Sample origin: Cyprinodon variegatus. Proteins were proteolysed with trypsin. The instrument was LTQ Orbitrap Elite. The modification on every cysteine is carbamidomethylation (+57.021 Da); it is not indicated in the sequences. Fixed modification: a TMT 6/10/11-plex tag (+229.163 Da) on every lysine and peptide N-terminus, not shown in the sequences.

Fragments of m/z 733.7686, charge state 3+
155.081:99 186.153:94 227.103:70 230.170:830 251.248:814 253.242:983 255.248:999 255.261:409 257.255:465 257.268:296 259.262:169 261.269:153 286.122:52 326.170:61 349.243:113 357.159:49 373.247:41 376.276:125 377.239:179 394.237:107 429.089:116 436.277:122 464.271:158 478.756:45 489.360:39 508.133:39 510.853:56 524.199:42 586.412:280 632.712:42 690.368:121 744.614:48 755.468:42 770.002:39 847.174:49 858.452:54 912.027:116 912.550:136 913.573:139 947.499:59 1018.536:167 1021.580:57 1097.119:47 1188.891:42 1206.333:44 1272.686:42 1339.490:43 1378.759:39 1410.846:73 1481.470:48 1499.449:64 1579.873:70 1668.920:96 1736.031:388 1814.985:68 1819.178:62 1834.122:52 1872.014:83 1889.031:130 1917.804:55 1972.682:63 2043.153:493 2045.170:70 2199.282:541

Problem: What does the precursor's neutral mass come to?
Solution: Subtract 1.00728 from the m/z and multiply the result by 3: 2198.284 Da.

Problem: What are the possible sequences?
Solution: FSPEVSAAIRPQTPLK
Assignment confidence: very high
Could also be: n/a

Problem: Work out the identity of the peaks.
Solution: 230.170 tag ion, 349.243 a1, 376.276 y1, 377.239 b1, 436.277 a2, 464.271 b2, 489.360 y2, 586.412 y3, 690.368 b4, 755.468 y12++, 858.452 b6-H2O, 912.027 y15++, 947.499 b7, 1018.536 b8, 1410.846 y11, 1736.031 y14, 2199.282 p